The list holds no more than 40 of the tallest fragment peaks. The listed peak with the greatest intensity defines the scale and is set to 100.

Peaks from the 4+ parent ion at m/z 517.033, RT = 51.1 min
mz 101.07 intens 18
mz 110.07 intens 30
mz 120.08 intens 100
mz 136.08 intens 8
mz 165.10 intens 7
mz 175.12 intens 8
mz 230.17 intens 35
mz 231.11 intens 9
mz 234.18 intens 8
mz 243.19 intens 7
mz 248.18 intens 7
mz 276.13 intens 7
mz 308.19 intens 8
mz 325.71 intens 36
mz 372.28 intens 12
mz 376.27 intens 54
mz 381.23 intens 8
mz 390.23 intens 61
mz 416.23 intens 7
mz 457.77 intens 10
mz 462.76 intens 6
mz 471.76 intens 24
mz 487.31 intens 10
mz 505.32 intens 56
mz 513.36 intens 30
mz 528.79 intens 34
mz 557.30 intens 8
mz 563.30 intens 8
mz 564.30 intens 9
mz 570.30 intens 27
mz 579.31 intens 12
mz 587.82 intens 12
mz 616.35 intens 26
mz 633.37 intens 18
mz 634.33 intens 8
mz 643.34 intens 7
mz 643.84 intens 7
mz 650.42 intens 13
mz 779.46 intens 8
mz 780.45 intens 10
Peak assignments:
376.27	y1
505.32	y2
633.37	y3
780.45	y4
513.36	b2
650.42	b3
325.71	b3++
779.46	b4
390.23	b4++
471.76	b5++
528.79	b6++
579.31	b7++
643.34	b8++
487.31	y2-H2O
616.35	y3-NH3
308.19	y3-H2O++
248.18	b2-H2O++
381.23	b4-H2O++
462.76	b5-H2O++
570.30	b7-H2O++
634.33	b8-H2O++
372.28	a1
276.13	internal QF
101.07	imm Q
110.07	imm H
120.08	imm F
136.08	imm Y
230.17	whole tag
643.84	b8++ isotope
Hits:
1. [TMT6plex]-K[Acetyl]LHEYNTQFQEK[TMT6plex] [0.85]
Modified residues: a TMT 6/10/11-plex tag on the N-terminus, acetylation on K1 and a TMT 6/10/11-plex tag on K12; Bond coverage: 10 of 11; From protein: Phosphatidylinositol 3-kinase regulatory subunit alpha (Pik3r1, P26450); Protein positions: 448-459; Organism: Mus musculus; Measured neutral mass: 2064.103 Da

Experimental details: Taxon: Mus musculus. Experimental condition: material: CD4+ T cell blasts; extract: streptavidin affinity purification; mixed: p110δ-AviTag vs control pull-down, unstimulated vs TCR-stimulated. Enzyme: trypsin. Instrument used: Q Exactive Plus. Fragmentation used: HCD.